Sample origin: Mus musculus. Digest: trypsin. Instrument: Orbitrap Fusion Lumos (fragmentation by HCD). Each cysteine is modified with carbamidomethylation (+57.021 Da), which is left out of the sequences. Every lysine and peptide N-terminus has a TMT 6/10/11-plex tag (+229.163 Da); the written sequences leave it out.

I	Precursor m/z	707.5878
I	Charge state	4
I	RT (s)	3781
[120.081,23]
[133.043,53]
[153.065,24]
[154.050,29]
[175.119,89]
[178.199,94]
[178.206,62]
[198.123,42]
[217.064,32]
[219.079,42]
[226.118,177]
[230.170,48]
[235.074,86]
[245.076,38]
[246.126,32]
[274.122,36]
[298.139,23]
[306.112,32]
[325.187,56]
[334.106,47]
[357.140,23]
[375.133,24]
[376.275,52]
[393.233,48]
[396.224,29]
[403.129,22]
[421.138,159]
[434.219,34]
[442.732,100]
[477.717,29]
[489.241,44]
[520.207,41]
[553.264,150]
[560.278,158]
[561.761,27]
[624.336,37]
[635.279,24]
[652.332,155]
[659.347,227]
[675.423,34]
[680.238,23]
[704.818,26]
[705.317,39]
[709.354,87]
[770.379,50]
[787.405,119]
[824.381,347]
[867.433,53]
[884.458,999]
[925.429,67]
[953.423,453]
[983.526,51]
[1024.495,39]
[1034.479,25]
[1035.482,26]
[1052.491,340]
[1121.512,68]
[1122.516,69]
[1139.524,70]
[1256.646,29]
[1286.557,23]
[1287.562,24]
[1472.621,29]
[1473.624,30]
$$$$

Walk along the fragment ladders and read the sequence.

From precursor m/z 707.5878 and charge 4+, the neutral mass comes to 2826.322 Da.

y ladder as read from the C-terminus, with water plus a proton (19.018) as the base:
y1 175.119: +156.101 = R
y? 489.241: +314.122 = perhaps Q + W (order unknown)
y? 560.278: +71.037 = A
y? 659.347: +99.069 = V
y? 787.405: +128.058 = Q
y? 884.458: +97.053 = P
y? 983.526: +99.068 = V
y? 1256.646: +273.120 = perhaps C(+57.02) + L/I, or S + W (order unknown)
End of the y ladder to MH+: 1570.68 = a stretch of undetermined residues

Here is the b series, read from the N-terminus and starting from a proton (1.007):
b1 393.233: +392.226 = Y with the terminal +229.16
b2 553.264: +160.031 = C(+57.02)
b3 652.332: +99.068 = V
b4 709.354: +57.022 = G
b5 824.381: +115.027 = D
b6 953.423: +129.042 = E
b7 1052.491: +99.068 = V
b8 1139.524: +87.033 = S
b9 1286.557: +147.033 = M(+15.99)
b? 1472.621: +186.064 = perhaps W, or A + D, or E + G (order unknown)

Between the cleavages of b 1472.621 and y 1256.646, by the precursor mass: 99.07 = V

Reading, N- to C-terminus: YCVGDEVSM(ox)(186.064 Da)V(273.120 Da)VPQVA(314.122 Da)R (unresolved stretches are given as masses).

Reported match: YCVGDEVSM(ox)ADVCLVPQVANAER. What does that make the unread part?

AD accounts for the 186.064 gap (calc. 186.064).
C(cam)L accounts for the 273.120 gap (calc. 273.115).
NAE accounts for the 314.122 gap (calc. 314.123).
Total: 2826.319 Da calculated, 2826.322 Da from the precursor.

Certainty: 99%
Fragment annotation: 175.119 (y1); 489.241 (y4); 560.278 (y5); 659.347 (y6); 787.405 (y7); 884.458 (y8); 442.732 (y8++); 983.526 (y9); 1256.646 (y11); 393.233 (b1); 553.264 (b2); 652.332 (b3); 709.354 (b4); 824.381 (b5); 953.423 (b6); 1052.491 (b7); 1139.524 (b8); 1286.557 (b9); 1472.621 (b11); 770.379 (y7-NH3); 867.433 (y8-NH3); 434.219 (y8-NH3++); 1034.479 (b7-H2O); 1121.512 (b8-H2O); 624.336 (a3); 925.429 (a6); 1024.495 (a7); 198.123 (internal-PQ-CO); 217.064 (internal-SM(ox)-H2O); 219.079 (internal-M(ox)A); 226.118 (internal-PQ); 235.074 (internal-SM(ox)); 245.076 (internal-DE); 246.126 (internal-CL-CO); 274.122 (internal-CL); 306.112 (internal-SM(ox)A); 325.187 (internal-VPQ); 334.106 (internal-M(ox)AD); 375.133 (internal-DVC); 396.224 (internal-PQVA); 421.138 (internal-SM(ox)AD); 133.043 (Imm-C(cam)); 230.170 (tag ion); 1035.482 (b7-H2O isotope); 1122.516 (b8-H2O isotope); 1287.562 (b9 isotope); 1473.624 (b11 isotope)